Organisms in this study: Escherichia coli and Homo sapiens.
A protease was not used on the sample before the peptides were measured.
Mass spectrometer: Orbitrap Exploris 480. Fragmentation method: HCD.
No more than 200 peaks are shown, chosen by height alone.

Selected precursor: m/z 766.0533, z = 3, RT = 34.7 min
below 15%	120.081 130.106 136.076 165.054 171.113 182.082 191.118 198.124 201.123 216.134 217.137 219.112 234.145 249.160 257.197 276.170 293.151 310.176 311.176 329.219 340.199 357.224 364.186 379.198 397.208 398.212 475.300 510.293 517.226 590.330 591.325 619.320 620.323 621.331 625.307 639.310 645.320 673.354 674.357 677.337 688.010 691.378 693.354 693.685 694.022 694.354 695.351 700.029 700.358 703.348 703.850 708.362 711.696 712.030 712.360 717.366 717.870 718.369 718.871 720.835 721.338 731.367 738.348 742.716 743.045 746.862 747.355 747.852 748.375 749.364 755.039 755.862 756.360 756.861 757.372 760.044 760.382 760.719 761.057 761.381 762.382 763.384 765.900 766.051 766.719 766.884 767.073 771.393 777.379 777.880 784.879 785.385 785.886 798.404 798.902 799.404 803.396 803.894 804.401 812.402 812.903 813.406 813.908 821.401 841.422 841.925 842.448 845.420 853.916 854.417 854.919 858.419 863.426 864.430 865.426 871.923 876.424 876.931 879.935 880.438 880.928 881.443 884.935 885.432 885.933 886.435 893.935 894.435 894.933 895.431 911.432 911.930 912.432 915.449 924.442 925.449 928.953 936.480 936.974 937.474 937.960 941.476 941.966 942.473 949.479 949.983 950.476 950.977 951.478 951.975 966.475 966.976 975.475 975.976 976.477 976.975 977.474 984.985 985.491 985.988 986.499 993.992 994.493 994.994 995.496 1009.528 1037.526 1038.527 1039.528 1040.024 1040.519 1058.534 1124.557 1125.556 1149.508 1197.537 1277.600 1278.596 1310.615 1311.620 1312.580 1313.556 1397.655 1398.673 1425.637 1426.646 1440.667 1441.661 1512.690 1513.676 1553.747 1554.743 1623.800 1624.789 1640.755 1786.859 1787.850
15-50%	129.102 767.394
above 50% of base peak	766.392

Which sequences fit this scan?
AFKKDTGDTRESSSIYISKY
Match confidence: 99%

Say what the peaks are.
- 182.082: y1+
- 310.176: y2+
- 397.208: y3+
- 510.293: y4+
- 673.354: y5+
- 717.366: y12++
- 803.396: y14++
- 853.916: y15++
- 911.432: y16++
- 975.475: y17++
- 1039.528: y18++
- 693.354: y18+++
- 219.112: b2+
- 475.300: b4+
- 590.330: b5+
- 691.378: b6+
- 863.426: b8+
- 625.307: b11++
- 755.862: b14++
- 1623.800: b15+
- 812.402: b15++
- 1786.859: b16+
- 893.935: b16++
- 950.476: b17++
- 993.992: b18++
- 293.151: y2-NH3+
- 379.198: y3-H2O+
- 708.362: y12-H2O++
- 966.475: y17-H2O++
- 731.367: b7-NH3+
- 845.420: b8-H2O+
- 746.862: b14-H2O++
- 884.935: b16-H2O++
- 941.476: b17-H2O++
- 984.985: b18-H2O++
- 191.118: a2+
- 760.044: precursor-H2O+++
- 760.382: precursor-NH3+++
- 766.051: precursor+++
- 198.124: int SK-H2O
- 201.123: int SI
- 216.134: int SK
- 257.197: int KK
- 276.170: int FK
- 329.219: int ISK
- 364.186: int SIY
- 120.081: F immonium
- 136.076: Y immonium
- 217.137: int SK 13C
- 398.212: y3+ 13C
- 674.357: y5+ 13C
- 693.685: y18+++ 13C
- 694.022: y18+++ 13C2
- 694.354: y18+++ 13C3
- 717.870: y12++ 13C
- 718.369: y12++ 13C2
- 718.871: y12++ 13C3
- 756.360: b14++ 13C
- 756.861: b14++ 13C2
- 760.719: precursor-NH3+++ 13C
- 761.057: precursor-NH3+++ 13C2
- 803.894: y14++ 13C
- 804.401: y14++ 13C2
- 812.903: b15++ 13C
- 813.406: b15++ 13C2
- 813.908: b15++ 13C3
- 854.417: y15++ 13C
- 854.919: y15++ 13C2
- 864.430: b8+ 13C
- 865.426: b8+ 13C2
- 885.432: b16-H2O++ 13C
- 885.933: b16-H2O++ 13C2
- 886.435: b16-H2O++ 13C3
- 894.435: b16++ 13C
- 894.933: b16++ 13C2
- 895.431: b16++ 13C3
- 911.930: y16++ 13C
- 912.432: y16++ 13C2
- 950.977: b17++ 13C
- 951.478: b17++ 13C2
- 951.975: b17++ 13C3
- 966.976: y17-H2O++ 13C
- 975.976: y17++ 13C
- 976.477: y17++ 13C2
- 976.975: y17++ 13C3
- 985.491: b18-H2O++ 13C
- 985.988: b18-H2O++ 13C2
- 986.499: b18-H2O++ 13C3
- 994.493: b18++ 13C
- 994.994: b18++ 13C2
- 995.496: b18++ 13C3
- 1040.024: y18++ 13C
- 1040.519: y18++ 13C2
- 1787.850: b16+ 13C